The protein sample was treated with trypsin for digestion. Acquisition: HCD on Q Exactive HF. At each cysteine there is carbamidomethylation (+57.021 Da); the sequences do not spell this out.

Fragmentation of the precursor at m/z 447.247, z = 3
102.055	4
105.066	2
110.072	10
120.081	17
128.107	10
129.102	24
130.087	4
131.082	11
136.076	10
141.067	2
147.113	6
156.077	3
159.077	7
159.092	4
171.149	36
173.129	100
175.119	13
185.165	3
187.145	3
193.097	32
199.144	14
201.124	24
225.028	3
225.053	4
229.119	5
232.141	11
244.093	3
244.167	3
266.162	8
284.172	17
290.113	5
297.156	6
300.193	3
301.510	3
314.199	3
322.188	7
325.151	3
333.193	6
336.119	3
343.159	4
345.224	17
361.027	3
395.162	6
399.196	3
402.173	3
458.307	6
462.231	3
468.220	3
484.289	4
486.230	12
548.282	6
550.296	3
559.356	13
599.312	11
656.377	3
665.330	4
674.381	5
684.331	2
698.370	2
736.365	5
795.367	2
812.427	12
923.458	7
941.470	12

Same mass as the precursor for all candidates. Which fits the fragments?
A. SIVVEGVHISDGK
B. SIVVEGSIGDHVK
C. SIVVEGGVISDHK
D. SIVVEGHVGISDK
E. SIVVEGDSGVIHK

C fits best. Looking at matched b and y ions, we get 5 for A, 5 for B, 9 for C, 5 for D and 6 for E.

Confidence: 99%
Marked peaks: 173.129 is a2+; 201.124 is b2+; 129.102 is y1-H2O+; 284.172 is y2+; 486.230 is y4+; 812.427 is y8+; 941.470 is y9+; 599.312 is y5+; 110.072 is imm H; 266.162 is y2-H2O+; 923.458 is y9-H2O+; 147.113 is y1+; 343.159 is internal VEGG; 102.055 is imm E; 130.087 is y1-NH3+; 468.220 is y4-H2O+; 300.193 is b3+; 399.196 is y3+; 244.093 is internal EGG; 462.231 is y9-H2O++